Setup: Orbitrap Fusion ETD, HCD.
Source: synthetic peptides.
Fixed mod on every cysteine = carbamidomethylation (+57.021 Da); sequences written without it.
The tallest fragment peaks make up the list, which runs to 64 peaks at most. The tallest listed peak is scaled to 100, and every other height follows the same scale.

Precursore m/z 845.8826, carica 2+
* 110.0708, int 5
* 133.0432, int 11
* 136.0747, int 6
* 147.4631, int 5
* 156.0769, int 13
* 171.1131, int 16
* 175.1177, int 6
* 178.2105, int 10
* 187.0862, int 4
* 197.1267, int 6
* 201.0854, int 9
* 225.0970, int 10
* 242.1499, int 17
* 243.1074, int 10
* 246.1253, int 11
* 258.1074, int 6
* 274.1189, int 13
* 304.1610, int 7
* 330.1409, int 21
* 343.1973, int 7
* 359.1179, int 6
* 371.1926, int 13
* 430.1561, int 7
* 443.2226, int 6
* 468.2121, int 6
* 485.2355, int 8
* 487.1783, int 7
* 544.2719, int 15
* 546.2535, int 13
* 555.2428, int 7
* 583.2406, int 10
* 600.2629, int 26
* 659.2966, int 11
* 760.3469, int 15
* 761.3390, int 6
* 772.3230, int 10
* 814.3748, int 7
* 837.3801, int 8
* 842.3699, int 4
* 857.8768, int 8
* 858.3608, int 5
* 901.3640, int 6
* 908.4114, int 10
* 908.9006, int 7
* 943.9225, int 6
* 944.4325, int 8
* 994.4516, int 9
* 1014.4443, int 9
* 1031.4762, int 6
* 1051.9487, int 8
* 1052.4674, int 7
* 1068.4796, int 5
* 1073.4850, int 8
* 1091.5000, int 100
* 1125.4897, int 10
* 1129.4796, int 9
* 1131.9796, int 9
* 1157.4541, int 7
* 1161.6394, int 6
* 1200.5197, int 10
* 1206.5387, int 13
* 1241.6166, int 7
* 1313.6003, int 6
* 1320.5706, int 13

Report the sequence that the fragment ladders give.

For the precursor at m/z 845.8826 in charge state 2+, the neutral mass is 1689.751 Da.

Stepping through the y ions from the C-terminus, beginning from water plus a proton (19.018):
y1 156.0769: +137.0591 = H
y2 243.1074: +87.0305 = S
y3 330.1409: +87.0335 = S
y4 443.2226: +113.0817 = L/I
y5 544.2719: +101.0493 = T
y6 659.2966: +115.0247 = D
y7 760.3469: +101.0503 = T
y9 994.4516: +234.1047 = a gap (could be A + Y, or F + S, or H + P, in either order)
y10 1091.5000: +97.0484 = P
y12 1320.5706: +229.0706 = a gap (could be D + N, in either order)
The gap from the last y ion to the whole peptide (MH+) is 370.19, which corresponds to an unassigned stretch

b series | from N-terminus | start H+ (1.007):
b2 171.1131: +170.1058 = a gap (could be A + V, or G + L/I, in either order)
b3 242.1499: +71.0368 = A
b4 371.1926: +129.0427 = E
b5 485.2355: +114.0429 = N
b6 600.2629: +115.0274 = D

Sequence with mass gaps: (170.1058 Da)AENDP(234.1047 Da)TDTLSSH. Any L could be I.

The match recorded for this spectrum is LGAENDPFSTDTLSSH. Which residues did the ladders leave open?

170.1058: LG, 170.106 by calculation
234.1047: FS, 234.100 by calculation
Its calculated mass is 1689.748 Da, and the precursor gives 1689.751.

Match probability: 0.99
Peak identities: 110.0708 -> H immonium | 156.0769 -> y1 | 171.1131 -> b2 | 201.0854 -> internal-AE | 225.0970 -> y2-H2O | 242.1499 -> b3 | 243.1074 -> y2 | 258.1074 -> internal-GAE | 330.1409 -> y3 | 343.1973 -> a4 | 359.1179 -> internal-END | 371.1926 -> b4 | 430.1561 -> internal-AEND | 443.2226 -> y4 | 468.2121 -> b5-NH3 | 485.2355 -> b5 | 544.2719 -> y5 | 546.2535 -> y10++ | 583.2406 -> b6-NH3 | 600.2629 -> b6 | 659.2966 -> y6 | 760.3469 -> y7 | 761.3390 -> y7 isotope | 994.4516 -> y9 | 1014.4443 -> b10-H2O | 1073.4850 -> y10-H2O | 1091.5000 -> y10 | 1129.4796 -> b11-H2O | 1320.5706 -> y12